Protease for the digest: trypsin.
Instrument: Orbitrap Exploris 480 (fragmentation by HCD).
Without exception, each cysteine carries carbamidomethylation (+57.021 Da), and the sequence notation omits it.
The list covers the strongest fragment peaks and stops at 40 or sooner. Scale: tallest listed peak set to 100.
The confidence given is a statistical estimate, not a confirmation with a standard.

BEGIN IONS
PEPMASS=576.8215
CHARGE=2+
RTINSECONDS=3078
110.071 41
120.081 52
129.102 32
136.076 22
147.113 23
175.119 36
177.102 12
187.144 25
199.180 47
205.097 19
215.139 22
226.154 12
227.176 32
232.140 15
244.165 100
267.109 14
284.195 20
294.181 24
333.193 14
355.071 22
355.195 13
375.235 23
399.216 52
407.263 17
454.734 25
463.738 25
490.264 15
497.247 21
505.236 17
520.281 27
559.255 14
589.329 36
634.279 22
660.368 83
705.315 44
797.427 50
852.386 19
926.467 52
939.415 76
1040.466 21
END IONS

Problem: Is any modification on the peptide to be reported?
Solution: No reportable modification.

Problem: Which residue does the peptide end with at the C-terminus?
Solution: R, arginine.

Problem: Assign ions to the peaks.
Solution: 175.119: y1 +R, 375.235: y3 +TV, 490.264: y4 +D, 589.329: y5 +V, 660.368: y6 +A, 797.427: y7 +H, 399.216: y7(2+), 926.467: y8 +E, 463.738: y8(2+), 520.281: y9(2+) +L, 227.176: b2 +LL, 454.734: y8-18(2+), 199.180: a2, 267.109: int EH, 110.071: immonium H

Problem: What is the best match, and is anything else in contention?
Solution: LLEHAVDTVR (confidence 0.99)

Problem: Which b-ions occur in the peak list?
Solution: b2.

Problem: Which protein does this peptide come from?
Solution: Addiction module component (pRL70124, Q1M9Q8, Rhizobium johnstonii), residues 4 to 13; it is shared, with other genes numbering 1.

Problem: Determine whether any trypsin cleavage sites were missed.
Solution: Zero.

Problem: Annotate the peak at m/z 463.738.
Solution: The ion y8(2+) accounts for m/z 463.738: the last 8 residues (EHAVDTVR), charge 2+.